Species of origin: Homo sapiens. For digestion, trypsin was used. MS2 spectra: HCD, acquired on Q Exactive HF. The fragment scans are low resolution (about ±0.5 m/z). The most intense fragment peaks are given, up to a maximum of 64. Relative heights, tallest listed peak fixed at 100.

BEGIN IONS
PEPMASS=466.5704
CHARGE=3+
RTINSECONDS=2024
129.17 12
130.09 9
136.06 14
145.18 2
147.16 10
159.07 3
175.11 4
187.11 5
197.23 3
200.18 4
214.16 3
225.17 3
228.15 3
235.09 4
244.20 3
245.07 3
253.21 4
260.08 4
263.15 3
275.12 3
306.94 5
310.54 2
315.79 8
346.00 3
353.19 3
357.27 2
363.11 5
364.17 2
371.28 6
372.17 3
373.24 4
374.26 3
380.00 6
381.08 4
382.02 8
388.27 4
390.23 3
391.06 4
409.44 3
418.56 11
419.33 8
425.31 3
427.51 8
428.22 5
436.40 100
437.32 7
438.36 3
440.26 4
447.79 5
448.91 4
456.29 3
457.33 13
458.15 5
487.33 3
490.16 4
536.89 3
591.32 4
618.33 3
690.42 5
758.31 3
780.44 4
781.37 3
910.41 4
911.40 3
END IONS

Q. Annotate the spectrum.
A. y1 +K = 147.16, y4 +INI = 487.33, y5 +M = 618.33, b6 = 780.44, y1-H2O = 129.17, a3 = 353.19, b6-H2O++ or b6-NH3++ = 382.02

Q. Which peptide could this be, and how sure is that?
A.
* KDHHFDMINIK [99%]

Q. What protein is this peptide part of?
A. NADH dehydrogenase [ubiquinone] 1 alpha subcomplex assembly factor 4 (NDUFAF4, Q9P032), residues 97 to 107.

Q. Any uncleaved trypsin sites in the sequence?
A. Missed cleavage count: 1; located after K1.

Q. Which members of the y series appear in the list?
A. y1, y4 and y5.